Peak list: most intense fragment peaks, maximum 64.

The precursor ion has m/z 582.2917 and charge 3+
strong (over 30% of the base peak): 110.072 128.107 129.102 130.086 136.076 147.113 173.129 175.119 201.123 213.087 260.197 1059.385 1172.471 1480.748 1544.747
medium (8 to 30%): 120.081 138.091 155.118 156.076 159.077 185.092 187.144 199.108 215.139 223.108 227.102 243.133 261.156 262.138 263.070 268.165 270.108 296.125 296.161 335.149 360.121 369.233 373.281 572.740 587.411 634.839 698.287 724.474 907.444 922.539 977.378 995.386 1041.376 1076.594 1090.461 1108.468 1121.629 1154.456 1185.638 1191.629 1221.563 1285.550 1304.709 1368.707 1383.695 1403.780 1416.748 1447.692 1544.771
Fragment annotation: {"147.113": "y1", "260.197": "y2", "373.281": "y3", "187.144": "y3²⁺", "587.411": "y5", "724.474": "y6", "1185.638": "y10", "1447.692": "y12", "1544.747": "y13", "201.123": "b2", "129.102": "y1-H2O", "130.086": "y1-NH3", "922.539": "y8-CH4SO", "1121.629": "y10-CH4SO", "1383.695": "y12-CH4SO", "1480.748": "y13-CH4SO", "173.129": "a2", "360.121": "int. PDM(ox)", "110.072": "immonium H"}
ID: VTPDM(ox)AQM(ox)DHTLIIK
Match confidence: 0.99
Modifications: oxidation on M5 and oxidation on M8
Share of listed intensity explained: 45%
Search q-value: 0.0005
Residues whose order the peaks leave open: V1-T2, D4-M5, A6-D9, T11-L12

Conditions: Species in the dataset: Spodoptera frugiperda and Trichoplusia ni. Conditions of this sample: strain: Sf21; material: cells; extract: tryptic peptides, high pH reversed-phase prefractionated; method: MaxQuant Andromeda peak list, HCD FTMS. Digestion was done with trypsin. Peaks come from MaxQuant's processed lists, in which most multiply charged fragments are given as 1+.